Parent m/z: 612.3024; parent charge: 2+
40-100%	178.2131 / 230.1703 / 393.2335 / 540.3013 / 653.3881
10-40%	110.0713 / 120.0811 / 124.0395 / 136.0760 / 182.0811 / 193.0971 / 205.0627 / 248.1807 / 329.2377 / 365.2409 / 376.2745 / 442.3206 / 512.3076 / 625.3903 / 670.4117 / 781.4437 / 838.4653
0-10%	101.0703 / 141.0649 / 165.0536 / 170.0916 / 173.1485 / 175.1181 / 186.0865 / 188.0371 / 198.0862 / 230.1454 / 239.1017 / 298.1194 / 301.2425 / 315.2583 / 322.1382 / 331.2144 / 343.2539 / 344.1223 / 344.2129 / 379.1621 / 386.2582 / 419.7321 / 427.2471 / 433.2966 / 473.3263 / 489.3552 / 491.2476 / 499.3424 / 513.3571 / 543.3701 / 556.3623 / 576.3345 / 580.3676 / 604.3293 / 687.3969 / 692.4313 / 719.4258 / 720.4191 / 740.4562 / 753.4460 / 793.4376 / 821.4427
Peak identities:
182.0811 → y1
239.1017 → y2
393.2335 → b1
540.3013 → b2
653.3881 → b3
781.4437 → b4
838.4653 → b5
322.1382 → y3-CH4SO
379.1621 → y4-CH4SO
821.4427 → b5-NH3
365.2409 → a1
512.3076 → a2
625.3903 → a3
753.4460 → a4
186.0865 → int. QG
205.0627 → int. GM[Oxidation]
101.0703 → Imm-Q
120.0811 → Imm-F
136.0760 → Imm-Y
230.1703 → intact tag
Sequence: [TMT6plex]-YFLQGM[Oxidation]GY
Estimated confidence: confident, 99%
Alternatives: nothing close
Modified residues: a TMT 6/10/11-plex tag on the N-terminus and oxidation on M6; Theoretical neutral mass: 1222.5895 Da; Share of listed intensity explained: 60%; Measured neutral mass: 1222.590 Da; Specificity: one end was not made by the enzyme; Residues the ladder does not order: none

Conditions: Organism of origin: Mus musculus. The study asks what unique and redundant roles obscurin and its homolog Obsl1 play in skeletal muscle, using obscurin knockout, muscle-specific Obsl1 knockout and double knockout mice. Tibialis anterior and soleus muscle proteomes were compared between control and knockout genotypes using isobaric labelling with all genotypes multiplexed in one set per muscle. Conditions of this sample: run type: fraction series; material: soleus muscle. For digestion, trypsin was used. For these measurements the instrument was LTQ Orbitrap Elite and fragmentation was done by HCD.